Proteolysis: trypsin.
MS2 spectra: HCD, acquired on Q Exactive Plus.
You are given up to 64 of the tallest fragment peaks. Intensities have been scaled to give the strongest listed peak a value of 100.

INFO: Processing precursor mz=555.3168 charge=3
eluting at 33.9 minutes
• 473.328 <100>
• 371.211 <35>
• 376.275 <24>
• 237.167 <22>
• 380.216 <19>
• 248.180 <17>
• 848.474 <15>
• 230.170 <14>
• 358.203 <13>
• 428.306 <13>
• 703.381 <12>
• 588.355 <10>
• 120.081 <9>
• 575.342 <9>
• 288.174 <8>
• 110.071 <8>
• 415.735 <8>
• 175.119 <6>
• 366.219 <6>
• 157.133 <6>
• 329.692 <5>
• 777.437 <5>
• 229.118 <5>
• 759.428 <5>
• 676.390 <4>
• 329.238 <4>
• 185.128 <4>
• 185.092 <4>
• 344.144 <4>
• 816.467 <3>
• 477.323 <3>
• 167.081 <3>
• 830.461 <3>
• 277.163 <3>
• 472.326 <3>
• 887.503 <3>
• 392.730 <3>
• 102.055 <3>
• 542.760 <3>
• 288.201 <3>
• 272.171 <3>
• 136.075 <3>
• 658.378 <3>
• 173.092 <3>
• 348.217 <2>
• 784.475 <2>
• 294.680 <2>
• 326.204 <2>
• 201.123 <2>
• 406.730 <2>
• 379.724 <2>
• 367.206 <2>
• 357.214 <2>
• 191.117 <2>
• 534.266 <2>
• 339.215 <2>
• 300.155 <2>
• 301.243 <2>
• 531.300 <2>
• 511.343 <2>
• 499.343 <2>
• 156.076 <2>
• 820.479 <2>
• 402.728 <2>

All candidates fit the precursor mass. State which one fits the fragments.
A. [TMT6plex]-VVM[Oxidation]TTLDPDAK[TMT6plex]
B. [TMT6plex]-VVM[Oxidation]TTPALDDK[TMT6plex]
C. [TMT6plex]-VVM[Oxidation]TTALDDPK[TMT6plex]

Option: C; peptide: [TMT6plex]-VVM[Oxidation]TTALDDPK[TMT6plex].

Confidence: 0.99
Labelled peaks: 157.133 is internal AL-CO, 173.092 is internal TA, 185.128 is internal AL, 201.123 is internal LD-CO, 229.118 is internal LD, 230.170 is whole tag, 237.167 is y2++, 294.680 is y3++, 300.155 is internal ALD, 301.243 is a1, 329.238 is b1, 344.144 is internal LDD, 376.275 is y1, 428.306 is b2, 473.328 is y2, 511.343 is b3-CH4SO, 575.342 is b3, 588.355 is y3, 658.378 is b4-H2O, 676.390 is b4, 703.381 is y4, 759.428 is b5-H2O, 777.437 is b5, 784.475 is b6-CH4SO, 816.467 is y5, 820.479 is a6, 830.461 is b6-H2O, 848.474 is b6, 887.503 is y6